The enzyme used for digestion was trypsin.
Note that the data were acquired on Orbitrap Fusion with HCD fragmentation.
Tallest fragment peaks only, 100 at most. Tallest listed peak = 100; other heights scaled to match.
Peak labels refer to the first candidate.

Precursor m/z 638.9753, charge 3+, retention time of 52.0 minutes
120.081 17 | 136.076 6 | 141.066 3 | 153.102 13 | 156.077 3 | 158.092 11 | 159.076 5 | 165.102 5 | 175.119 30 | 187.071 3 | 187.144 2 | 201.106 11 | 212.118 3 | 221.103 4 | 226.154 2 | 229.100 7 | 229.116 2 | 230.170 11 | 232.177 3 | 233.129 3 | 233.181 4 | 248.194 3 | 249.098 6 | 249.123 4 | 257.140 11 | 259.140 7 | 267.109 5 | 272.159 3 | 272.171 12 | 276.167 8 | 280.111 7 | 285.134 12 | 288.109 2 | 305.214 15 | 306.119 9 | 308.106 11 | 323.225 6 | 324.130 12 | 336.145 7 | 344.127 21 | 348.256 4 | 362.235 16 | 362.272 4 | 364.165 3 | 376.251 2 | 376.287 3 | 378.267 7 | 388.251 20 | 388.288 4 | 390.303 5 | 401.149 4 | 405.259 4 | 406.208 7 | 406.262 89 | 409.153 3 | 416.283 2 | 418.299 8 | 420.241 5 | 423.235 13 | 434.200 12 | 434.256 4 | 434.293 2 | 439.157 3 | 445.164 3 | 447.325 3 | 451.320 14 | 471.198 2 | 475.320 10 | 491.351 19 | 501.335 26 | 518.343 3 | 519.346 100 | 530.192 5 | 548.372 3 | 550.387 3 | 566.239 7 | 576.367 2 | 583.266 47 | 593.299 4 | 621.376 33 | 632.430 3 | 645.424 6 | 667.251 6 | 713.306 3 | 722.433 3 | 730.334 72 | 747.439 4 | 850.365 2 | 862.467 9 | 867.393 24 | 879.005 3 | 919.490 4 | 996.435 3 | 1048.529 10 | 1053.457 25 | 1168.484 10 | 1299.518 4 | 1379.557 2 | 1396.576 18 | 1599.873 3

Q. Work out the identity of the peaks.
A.
175.119	y(1)
276.167	y(2)
423.235	y(3)
212.118	y(3)++
583.266	y(4)
730.334	y(5)
867.393	y(6)
434.200	y(6)++
996.435	y(7)
1053.457	y(8)
1168.484	y(9)
1299.518	y(10)
1396.576	y(11)
406.262	b(1)
519.346	b(2)
747.439	b(4)
862.467	b(5)
919.490	b(6)
1048.529	b(7)
593.299	b(8)++
158.092	y(1)-NH3
259.140	y(2)-NH3
406.208	y(3)-NH3
566.239	y(4)-NH3
713.306	y(5)-NH3
850.365	y(6)-NH3
1379.557	y(11)-NH3
501.335	b(2)-H2O
378.267	a(1)
491.351	a(2)
159.076	internal GE-CO
187.071	internal GE
201.106	internal PM-CO
229.100	internal PM
249.098	internal EH-H2O
249.123	internal FT
257.140	internal HF-CO
267.109	internal EH
280.111	internal FC(+57.02)-CO
285.134	internal HF
306.119	internal GEH-H2O
308.106	internal FC(+57.02)
324.130	internal GEH
344.127	internal PMD
401.149	internal PMDG
409.153	internal C(+57.02)FT
439.157	internal DGEH
445.164	internal HFC(+57.02)
471.198	internal GEHF
530.192	internal PMDGE
667.251	internal PMDGEH
120.081	immonium F
305.214	tag ion

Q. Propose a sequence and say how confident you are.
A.
* (+304.21)-TIPMDGEHFC(+57.02)FTR 99%

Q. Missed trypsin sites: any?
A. Zero missed sites.